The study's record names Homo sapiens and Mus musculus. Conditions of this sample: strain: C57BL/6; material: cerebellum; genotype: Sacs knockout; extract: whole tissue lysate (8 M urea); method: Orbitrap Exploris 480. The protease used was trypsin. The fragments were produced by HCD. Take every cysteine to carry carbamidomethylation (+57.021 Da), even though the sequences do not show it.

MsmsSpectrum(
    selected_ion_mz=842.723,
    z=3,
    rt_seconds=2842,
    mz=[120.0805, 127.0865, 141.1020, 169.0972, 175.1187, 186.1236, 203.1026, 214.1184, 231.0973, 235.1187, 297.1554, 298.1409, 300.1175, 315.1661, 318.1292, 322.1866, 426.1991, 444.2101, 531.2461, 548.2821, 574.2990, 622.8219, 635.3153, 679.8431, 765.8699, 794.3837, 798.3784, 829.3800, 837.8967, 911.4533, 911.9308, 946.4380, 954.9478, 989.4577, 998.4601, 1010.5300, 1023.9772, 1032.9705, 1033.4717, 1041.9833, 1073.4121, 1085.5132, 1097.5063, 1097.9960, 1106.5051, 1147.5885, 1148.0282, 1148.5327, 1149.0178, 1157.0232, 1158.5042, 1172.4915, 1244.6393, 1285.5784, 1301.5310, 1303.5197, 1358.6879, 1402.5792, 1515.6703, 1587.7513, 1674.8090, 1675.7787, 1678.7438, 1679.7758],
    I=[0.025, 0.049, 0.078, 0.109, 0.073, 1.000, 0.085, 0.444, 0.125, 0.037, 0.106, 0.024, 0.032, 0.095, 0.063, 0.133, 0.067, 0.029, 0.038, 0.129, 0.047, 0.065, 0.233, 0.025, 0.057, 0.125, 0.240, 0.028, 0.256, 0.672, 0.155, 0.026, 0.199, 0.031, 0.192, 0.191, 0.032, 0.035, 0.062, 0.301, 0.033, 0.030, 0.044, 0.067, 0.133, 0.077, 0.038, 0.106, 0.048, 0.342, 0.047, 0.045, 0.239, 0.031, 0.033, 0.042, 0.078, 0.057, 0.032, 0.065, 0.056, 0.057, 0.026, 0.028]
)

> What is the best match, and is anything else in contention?
NVTESSSFSGGDNPHVLYSPEFR, probability 0.99

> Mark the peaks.
y1 at 175.1187; y2 at 322.1866; y4 at 548.2821; y5 at 635.3153; y6 at 798.3784; y7 at 911.4533; y8 at 1010.5300; y9 at 1147.5885; y9++ at 574.2990; y10 at 1244.6393; y10++ at 622.8219; y11 at 1358.6879; y11++ at 679.8431; y13++ at 765.8699; y14 at 1587.7513; y14++ at 794.3837; y15++ at 837.8967; y17++ at 954.9478; y18++ at 998.4601; y19++ at 1041.9833; y20++ at 1106.5051; y21++ at 1157.0232; b2 at 214.1184; b3 at 315.1661; b4 at 444.2101; b5 at 531.2461; y15-NH3++ at 829.3800; y18-H2O++ at 989.4577; y19-H2O++ at 1032.9705; y19-NH3++ at 1033.4717; y20-H2O++ at 1097.5063; y20-NH3++ at 1097.9960; y21-H2O++ at 1148.0282; b3-H2O at 297.1554; b3-NH3 at 298.1409; b4-H2O at 426.1991; a2 at 186.1236; int TE-CO at 203.1026; int TE at 231.0973; int PH at 235.1187; int TES-H2O at 300.1175; int TES at 318.1292; F immonium at 120.0805

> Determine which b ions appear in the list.
b2, b3, b4 and b5.

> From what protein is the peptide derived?
Myelin-associated glycoprotein (Mag, P20917, Mus musculus), residues 541 to 563.

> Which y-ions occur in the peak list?
y1, y2, y4, y5, y6, y7, y8, y9, y10, y11, y13, y14, y15, y17, y18, y19, y20 and y21.